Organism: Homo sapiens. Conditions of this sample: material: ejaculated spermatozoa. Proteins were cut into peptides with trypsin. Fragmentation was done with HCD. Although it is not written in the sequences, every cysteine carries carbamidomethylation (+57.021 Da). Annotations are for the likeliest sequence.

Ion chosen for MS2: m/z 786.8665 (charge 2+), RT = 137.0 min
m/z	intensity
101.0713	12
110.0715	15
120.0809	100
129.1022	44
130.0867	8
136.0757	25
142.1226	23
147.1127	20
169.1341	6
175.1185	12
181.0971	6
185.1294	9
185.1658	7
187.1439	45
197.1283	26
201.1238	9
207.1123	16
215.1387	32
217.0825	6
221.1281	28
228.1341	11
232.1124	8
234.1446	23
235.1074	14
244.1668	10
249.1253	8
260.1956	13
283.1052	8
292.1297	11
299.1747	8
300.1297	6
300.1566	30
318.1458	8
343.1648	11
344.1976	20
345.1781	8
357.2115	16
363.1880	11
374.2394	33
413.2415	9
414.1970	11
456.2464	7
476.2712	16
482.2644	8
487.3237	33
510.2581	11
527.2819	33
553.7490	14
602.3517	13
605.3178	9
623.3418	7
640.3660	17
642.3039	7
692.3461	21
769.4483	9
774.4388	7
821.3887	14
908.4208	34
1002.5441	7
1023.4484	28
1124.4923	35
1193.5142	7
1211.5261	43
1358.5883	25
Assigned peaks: 147.1127 = y1, 234.1446 = y2, 363.1880 = y3, 476.2712 = y4, 605.3178 = y5, 692.3461 = y6, 821.3887 = y7, 908.4208 = y8, 1023.4484 = y9, 1124.4923 = y10, 1211.5261 = y11, 1358.5883 = y12, 215.1387 = b2, 129.1022 = y1-H2O, 130.0867 = y1-NH3, 345.1781 = y3-H2O, 553.7490 = y10-H2O(2+), 1193.5142 = y11-H2O, 197.1283 = b2-H2O, 344.1976 = b3-H2O, 187.1439 = a2, 207.1123 = int(FS-CO), 217.0825 = int(TD), 221.1281 = int(TF-CO), 235.1074 = int(FS), 249.1253 = int(TF), 120.0809 = immonium F
ID: ITFSTDSESELESK (very strong, 99%)
Theoretical neutral mass: 1571.7203 Da | Explained intensity: 58% | Protein match: Cylicin-1 (CYLC1, P35663) | Position in protein: 403-416 | Precursor neutral mass: 1571.718 Da